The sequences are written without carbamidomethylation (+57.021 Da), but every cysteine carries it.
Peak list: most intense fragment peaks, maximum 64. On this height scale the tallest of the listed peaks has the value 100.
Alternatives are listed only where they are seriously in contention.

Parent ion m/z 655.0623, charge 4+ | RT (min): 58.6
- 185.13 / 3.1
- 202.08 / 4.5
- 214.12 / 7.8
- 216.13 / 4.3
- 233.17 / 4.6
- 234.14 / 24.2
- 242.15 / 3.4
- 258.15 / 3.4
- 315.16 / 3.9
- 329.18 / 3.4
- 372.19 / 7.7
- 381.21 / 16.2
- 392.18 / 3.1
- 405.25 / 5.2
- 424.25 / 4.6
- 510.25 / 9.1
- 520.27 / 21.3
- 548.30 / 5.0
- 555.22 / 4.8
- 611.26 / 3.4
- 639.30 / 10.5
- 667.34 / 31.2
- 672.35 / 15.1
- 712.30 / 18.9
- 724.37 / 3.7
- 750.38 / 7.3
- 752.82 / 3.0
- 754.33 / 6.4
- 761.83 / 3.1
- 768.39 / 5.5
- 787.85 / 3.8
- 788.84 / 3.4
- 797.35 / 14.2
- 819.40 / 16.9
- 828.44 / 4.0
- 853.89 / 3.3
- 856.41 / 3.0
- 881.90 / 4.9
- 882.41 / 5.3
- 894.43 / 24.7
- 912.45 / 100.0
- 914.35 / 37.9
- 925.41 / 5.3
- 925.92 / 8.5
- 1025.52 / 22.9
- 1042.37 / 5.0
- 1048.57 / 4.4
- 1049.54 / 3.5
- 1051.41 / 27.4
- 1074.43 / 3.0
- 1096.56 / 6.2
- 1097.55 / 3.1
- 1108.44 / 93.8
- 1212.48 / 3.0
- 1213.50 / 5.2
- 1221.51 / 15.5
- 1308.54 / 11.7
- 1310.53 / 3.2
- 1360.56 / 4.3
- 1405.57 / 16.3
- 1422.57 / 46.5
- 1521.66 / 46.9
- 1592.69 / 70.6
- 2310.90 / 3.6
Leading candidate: KYLDFTSGIAVNSLGHCDEEFSK - 0.99
Modifications: only the fixed ones
Elemental formula: C115H173N29O39S
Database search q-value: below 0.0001
Taxon: Sordaria macrospora
Precursor neutral mass: 2616.220 Da
Residues the ladder does not order: K1-L3, S22-K23
Explained peaks: int. IA = 185.13; int. NS = 202.08; int. VN = 214.12; y2-H2O = 216.13; y2 = 234.14; int. GIA = 242.15; int. SGI = 258.15; int. NSL = 315.16; int. SGIA = 329.18; int. AVNS = 372.19; y3 = 381.21; int. YLD = 392.18; b3 = 405.25; y4 = 510.25; b4 = 520.27; y10²⁺ = 611.26; y5 = 639.30; b5 = 667.34; b6-H2O = 750.38; y13-NH3²⁺ = 752.82; y6 = 754.33; b6 = 768.39; y14-H2O²⁺ = 787.85; y16²⁺ = 881.90; b8-H2O = 894.43; b8 = 912.45; y7 = 914.35; y17²⁺ = 925.41; b9 = 1025.52; y8 = 1051.41; b10 = 1096.56; y9 = 1108.44; y10 = 1221.51; y11 = 1308.54; y12-NH3 = 1405.57; y12 = 1422.57; y13 = 1521.66; y14 = 1592.69

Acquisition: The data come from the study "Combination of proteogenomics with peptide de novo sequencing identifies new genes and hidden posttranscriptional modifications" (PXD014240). This one is from Sordaria macrospora. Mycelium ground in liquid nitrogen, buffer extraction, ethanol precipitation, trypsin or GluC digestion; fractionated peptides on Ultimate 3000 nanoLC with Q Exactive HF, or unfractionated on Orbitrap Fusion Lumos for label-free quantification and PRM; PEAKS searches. Sample conditions: strain: R19027 (wild type); genotype: wild type; genome: PRJNA391581; material: mycelium; time: 7 days; medium: BMM liquid medium; method: trypsin digestion, pH 8. Peptides were produced with trypsin as the protease.